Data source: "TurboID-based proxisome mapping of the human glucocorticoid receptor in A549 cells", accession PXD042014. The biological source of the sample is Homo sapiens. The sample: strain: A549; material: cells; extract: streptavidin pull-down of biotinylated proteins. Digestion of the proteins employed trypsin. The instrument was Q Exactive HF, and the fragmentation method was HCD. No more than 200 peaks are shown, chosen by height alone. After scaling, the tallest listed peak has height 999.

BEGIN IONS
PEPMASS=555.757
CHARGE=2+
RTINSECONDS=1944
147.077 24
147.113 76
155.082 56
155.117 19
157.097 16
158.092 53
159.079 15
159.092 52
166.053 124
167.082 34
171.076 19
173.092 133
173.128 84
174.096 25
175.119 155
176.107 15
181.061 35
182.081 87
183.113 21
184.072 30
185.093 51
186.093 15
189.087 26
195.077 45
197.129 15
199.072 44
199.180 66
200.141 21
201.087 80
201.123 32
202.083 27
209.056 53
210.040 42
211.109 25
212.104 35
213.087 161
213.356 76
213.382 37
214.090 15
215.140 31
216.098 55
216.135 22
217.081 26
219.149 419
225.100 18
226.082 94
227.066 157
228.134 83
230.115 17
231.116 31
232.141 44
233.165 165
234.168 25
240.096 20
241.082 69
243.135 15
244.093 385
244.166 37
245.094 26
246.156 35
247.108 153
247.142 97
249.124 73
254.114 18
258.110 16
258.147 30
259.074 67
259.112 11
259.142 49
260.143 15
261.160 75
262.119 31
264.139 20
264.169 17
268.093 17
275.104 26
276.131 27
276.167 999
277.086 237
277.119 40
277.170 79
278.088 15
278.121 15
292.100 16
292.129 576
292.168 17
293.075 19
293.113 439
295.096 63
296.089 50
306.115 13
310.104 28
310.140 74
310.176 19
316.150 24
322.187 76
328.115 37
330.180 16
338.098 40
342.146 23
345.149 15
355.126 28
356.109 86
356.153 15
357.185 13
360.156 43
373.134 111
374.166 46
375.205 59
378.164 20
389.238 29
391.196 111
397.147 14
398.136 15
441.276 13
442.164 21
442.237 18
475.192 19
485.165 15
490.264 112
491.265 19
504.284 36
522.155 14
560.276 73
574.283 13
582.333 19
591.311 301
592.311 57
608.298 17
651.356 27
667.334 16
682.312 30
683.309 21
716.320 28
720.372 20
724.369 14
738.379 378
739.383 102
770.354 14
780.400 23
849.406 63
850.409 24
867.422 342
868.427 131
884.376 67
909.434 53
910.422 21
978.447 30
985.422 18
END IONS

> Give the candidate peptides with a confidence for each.
DQEFTVDTR, probability 0.99

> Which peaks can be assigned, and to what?
  158.092 y1-17
  175.119 y1
  216.098 a2
  226.082 b2-18
  227.066 b2-17
  244.093 b2
  245.094 b2 13C
  259.142 y2-17
  260.143 y2-17 13C
  276.167 y2
  277.170 y2 13C
  316.150 int(TVD)
  355.126 b3-18
  356.109 b3-17
  360.156 int(EFT-18)
  373.134 b3
  374.166 y3-17
  378.164 int(EFT)
  391.196 y3
  490.264 y4
  491.265 y4 13C
  574.283 y5-17
  591.311 y5
  592.311 y5 13C
  720.372 y6-18
  738.379 y6
  739.383 y6 13C
  849.406 y7-18
  850.409 y7-18 13C
  867.422 y7
  868.427 y7 13C
  978.447 y8-17

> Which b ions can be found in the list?
b2 and b3.

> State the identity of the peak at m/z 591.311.
The peak at m/z 591.311 is y5: the last 5 residues (TVDTR), charge 1+.